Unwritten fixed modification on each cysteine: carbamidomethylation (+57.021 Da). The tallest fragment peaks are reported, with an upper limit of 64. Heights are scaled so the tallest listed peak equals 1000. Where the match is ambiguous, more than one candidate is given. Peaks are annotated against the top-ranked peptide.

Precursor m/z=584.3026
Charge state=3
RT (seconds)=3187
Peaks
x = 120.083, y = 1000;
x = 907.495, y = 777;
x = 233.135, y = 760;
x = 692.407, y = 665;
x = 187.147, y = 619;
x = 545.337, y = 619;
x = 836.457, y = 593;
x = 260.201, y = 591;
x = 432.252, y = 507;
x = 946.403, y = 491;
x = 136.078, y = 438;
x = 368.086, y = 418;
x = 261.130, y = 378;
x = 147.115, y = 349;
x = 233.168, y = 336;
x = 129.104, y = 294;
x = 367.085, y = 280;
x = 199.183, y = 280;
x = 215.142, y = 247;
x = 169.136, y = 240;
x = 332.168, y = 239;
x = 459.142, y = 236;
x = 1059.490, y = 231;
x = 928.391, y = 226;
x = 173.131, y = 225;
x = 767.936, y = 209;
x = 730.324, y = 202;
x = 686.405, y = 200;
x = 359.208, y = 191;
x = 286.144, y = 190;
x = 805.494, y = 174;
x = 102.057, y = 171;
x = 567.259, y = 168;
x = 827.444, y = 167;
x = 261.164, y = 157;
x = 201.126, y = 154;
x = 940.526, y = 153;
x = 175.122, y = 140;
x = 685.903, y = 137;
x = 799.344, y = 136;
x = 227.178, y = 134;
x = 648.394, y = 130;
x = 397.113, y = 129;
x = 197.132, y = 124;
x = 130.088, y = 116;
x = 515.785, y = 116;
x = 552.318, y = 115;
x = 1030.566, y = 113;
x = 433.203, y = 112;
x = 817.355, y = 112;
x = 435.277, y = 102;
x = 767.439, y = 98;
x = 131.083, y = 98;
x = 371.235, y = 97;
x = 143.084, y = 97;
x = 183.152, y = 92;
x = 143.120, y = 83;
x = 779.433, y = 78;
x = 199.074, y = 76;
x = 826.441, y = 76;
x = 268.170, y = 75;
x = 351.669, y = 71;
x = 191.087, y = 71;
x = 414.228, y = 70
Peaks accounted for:
* 147.115 = y(1)
* 260.201 = y(2)
* 432.252 = y(4)
* 545.337 = y(5)
* 692.407 = y(6)
* 805.494 = y(7)
* 201.126 = b(2)
* 567.259 = b(5)
* 730.324 = b(6)
* 817.355 = b(7)
* 946.403 = b(8)
* 1059.490 = b(9)
* 129.104 = y(1)-H2O
* 130.088 = y(1)-NH3
* 799.344 = b(7)-H2O
* 928.391 = b(8)-H2O
* 173.131 = a(2)
* 233.168 = internal LF-CO
* 261.164 = internal LF
* 286.144 = internal IGD
* 102.057 = Imm-E
* 120.083 = Imm-F
* 136.078 = Imm-Y
Putative peptide: SLNHDYSELFIGDIK
P(correct): 99%
Theoretical neutral mass: 1749.8574 Da | Share of listed intensity explained: 47% | Bond coverage: 10 of 14 | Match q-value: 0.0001 | Measured neutral mass: 1749.886 Da | Residues the ladder does not order: S1-L2, N3-D5, G12-D13

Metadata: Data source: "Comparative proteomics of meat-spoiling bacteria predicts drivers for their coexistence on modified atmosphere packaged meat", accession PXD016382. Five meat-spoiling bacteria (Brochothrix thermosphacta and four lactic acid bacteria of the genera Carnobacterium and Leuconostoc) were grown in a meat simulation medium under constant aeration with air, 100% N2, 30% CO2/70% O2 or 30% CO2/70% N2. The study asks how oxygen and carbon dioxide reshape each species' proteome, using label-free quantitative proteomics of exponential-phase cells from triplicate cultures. Experimental condition: material: bacterial cells; medium: meat simulation medium; time: exponential growth phase. Peptides were generated by digestion with trypsin. Which instrument and fragmentation? Q Exactive HF-X and HCD.